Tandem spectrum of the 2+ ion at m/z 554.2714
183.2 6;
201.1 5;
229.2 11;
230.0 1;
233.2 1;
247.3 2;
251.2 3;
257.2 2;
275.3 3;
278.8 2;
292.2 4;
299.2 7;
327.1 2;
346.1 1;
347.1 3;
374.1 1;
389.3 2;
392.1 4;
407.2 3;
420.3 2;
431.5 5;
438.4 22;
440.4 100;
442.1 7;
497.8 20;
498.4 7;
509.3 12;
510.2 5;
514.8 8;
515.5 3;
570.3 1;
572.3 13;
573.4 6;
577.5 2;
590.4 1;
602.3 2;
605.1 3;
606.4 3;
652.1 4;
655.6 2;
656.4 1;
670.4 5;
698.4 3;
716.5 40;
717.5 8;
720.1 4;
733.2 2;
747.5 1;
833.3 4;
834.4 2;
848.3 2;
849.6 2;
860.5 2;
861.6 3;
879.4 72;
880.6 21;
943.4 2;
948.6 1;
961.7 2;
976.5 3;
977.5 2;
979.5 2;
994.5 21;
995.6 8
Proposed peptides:
1. LDYYDYKK, firm
Calculated monoisotopic mass: 1106.5284 Da
Explained intensity: 69%
Cleavages seen: 5 of 7
Protein: Minor teichoic acid biosynthesis protein GgaB (ggaB, P46918)
Position in protein: 829-836
Order not fixed by the main ion series: Y4-D5
Peak identities: 275.3 (y2 +KK), 438.4 (y3 +Y), 716.5 (y5 +YD), 879.4 (y6 +Y), 440.4 (y6^2+), 994.5 (y7 +D), 497.8 (y7^2+), 229.2 (b2 +LD), 670.4 (b5 +YYD), 833.3 (b6 +Y), 698.4 (y5-H2O), 861.6 (y6-H2O), 976.5 (y7-H2O), 717.5 (y5 isotope), 834.4 (b6 isotope), 880.6 (y6 isotope), 995.6 (y7 isotope)

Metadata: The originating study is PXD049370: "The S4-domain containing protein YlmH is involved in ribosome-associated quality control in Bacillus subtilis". The material is from Bacillus subtilis subsp. subtilis str. 168. Experimental condition: strain: 168; material: cells; medium: LB; extract: anti-FLAG affinity pull-down, in-gel tryptic digest. Proteins were digested with trypsin. Data were collected on Q Exactive Plus. Expect fragment mass errors of up to 0.5 m/z.